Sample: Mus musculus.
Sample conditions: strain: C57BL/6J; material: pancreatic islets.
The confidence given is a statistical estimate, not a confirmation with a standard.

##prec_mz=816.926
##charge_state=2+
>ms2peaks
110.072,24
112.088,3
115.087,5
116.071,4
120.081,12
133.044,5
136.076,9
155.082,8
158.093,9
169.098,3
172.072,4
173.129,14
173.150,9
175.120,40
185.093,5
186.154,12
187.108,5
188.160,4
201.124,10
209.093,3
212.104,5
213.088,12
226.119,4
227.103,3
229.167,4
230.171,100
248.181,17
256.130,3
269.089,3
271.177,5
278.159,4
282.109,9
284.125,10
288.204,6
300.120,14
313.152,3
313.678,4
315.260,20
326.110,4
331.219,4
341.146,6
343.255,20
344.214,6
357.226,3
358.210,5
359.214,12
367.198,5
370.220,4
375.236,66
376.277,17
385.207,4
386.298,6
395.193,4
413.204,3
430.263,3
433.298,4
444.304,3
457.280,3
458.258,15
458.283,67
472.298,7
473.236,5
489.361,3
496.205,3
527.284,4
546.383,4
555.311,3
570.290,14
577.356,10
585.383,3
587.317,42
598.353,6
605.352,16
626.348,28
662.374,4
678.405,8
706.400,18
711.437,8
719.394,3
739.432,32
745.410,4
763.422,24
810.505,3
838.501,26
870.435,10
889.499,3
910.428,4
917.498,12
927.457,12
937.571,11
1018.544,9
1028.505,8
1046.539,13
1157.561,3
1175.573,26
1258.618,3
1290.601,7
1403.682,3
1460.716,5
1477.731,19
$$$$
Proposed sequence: (tmt)-LN(deam)FTGPGEPDSLR (99%)
Modified residues: a TMT 6/10/11-plex tag on the N-terminus and deamidation on N2 | Formula: C69[13C]4H114N17[15N]O24 | Calculated monoisotopic mass: 1631.8358 Da | Protein match: Integrin beta-2 (Itgb2, P11835) | Species: Mus musculus | Residues the ladder does not order: P6-G7, P9-D10
Identified fragments:
imm(R-NH3) 112.088
imm(F) 120.081
int(GP) 155.082
y1-NH3 158.093
int(SL-CO) 173.129
y1 175.120
int(PD-CO) 185.093
int(SL) 201.124
int(EP-H2O) 209.093
int(GPG) 212.104
int(PD) 213.088
int(EP) 227.103
intact tag 230.171
int(TGP) 256.130
y2-NH3 271.177
int(PDS-H2O) 282.109
int(PGE) 284.125
y2 288.204
int(PDS) 300.120
int(TGPG) 313.152
a1 315.260
int(GPGE) 341.146
b1 343.255
y3-H2O 357.226
y3-NH3 358.210
y3 375.236
int(PDSL) 413.204
b2 458.283
y4-NH3 473.236
int(PGEPD) 496.205
y5-NH3 570.290
a3 577.356
y5 587.317
b3 605.352
a4 678.405
b4 706.400
b5-H2O 745.410
b5 763.422
y8 870.435
a7 889.499
y9-NH3 910.428
b7 917.498
y9 927.457
a8 1018.544
y10 1028.505
b8 1046.539
y11-H2O 1157.561
y11 1175.573
b10 1258.618
y12 1290.601